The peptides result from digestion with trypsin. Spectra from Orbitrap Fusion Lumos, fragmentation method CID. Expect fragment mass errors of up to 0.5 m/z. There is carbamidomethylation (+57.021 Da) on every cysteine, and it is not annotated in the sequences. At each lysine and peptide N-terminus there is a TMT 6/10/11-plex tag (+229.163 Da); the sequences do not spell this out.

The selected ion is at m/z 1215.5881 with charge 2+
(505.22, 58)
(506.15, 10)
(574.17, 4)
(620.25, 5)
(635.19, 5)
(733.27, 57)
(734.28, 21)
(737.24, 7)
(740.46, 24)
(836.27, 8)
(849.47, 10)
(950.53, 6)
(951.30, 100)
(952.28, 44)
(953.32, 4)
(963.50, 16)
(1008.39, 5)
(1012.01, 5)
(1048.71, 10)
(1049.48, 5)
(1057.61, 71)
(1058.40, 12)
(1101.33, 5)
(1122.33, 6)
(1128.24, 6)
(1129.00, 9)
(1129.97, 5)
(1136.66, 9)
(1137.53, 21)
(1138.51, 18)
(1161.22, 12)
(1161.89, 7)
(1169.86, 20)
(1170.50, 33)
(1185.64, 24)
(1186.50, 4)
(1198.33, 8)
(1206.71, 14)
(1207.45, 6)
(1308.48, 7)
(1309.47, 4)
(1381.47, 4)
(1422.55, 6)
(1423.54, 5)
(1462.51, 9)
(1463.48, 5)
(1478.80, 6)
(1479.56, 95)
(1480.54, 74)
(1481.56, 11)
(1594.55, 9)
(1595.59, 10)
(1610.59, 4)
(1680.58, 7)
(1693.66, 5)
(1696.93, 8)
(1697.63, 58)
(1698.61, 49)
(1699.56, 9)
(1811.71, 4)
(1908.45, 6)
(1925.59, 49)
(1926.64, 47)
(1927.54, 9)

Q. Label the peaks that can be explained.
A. 951.30: b6, 1479.56: y10, 1480.54: y10 iso1, 1057.61: y15^2+, 505.22: y4, 1697.63: b10, 733.27: y6, 1925.59: b12, 1698.61: b10 iso1, 1926.64: b12 iso1, 952.28: b6 iso1, 740.46: y10^2+, 734.28: y6 iso1, 963.50: b12^2+, 1206.71: precursor-18^2+, 849.47: b10^2+, 506.15: y4 iso1, 1595.59: y11 iso1, 1594.55: y11, 1462.51: y10-17, 836.27: b5, 737.24: b4, 1308.48: b7, 1680.58: b10-17, 1122.33: y9, 1422.55: b8, 1008.39: y8, 1693.66: y12, 1423.54: b8 iso1, 1463.48: y10-17 iso1, 620.25: y5, 1309.47: b7 iso1, 574.17: b3

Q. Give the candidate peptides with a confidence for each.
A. SPCYVDKNCDLDVACR, 99%

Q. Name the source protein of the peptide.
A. Aldehyde dehydrogenase, dimeric NADP-preferring (ALDH3A1, P30838), residues 215 to 230.

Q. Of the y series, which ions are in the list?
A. y4, y5, y6, y8, y9, y10, y11, y12 and y15.

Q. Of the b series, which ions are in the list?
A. b3, b4, b5, b6, b7, b8, b10 and b12.

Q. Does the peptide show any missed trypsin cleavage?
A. The count is 1, after K7.